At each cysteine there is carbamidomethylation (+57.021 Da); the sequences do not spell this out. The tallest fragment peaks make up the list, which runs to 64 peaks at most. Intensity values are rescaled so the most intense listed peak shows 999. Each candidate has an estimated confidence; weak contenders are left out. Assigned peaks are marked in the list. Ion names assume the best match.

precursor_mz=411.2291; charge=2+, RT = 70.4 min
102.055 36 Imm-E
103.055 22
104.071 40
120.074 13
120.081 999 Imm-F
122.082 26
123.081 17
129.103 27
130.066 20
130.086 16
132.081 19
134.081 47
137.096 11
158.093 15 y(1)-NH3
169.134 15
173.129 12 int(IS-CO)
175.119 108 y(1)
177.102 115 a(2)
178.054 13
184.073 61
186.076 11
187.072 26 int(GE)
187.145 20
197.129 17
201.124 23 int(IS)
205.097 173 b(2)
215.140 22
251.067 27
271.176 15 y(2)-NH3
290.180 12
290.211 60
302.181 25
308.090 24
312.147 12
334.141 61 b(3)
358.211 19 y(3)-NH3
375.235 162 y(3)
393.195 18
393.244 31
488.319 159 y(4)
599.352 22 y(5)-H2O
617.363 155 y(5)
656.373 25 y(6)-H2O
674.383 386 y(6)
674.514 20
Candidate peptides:
#1 FGEISLR: 99%
PTMs: none
Chemical formula: C37H60N10O11
Theoretical neutral mass: 820.4443 Da
Error: -0.8 ppm
Matched intensity: 80%
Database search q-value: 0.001
Residues the ladder does not order: S5-L6

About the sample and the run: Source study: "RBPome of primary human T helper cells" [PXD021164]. The material is from Homo sapiens. Conditions of this sample: material: CD4+ T helper cells (TH0 culture); treatment: UV crosslinking; extract: oligo-dT RNA interactome capture eluate, RNase treated. Enzymatic digestion was performed using trypsin. The instrument was Q Exactive HF, and the fragmentation method was HCD.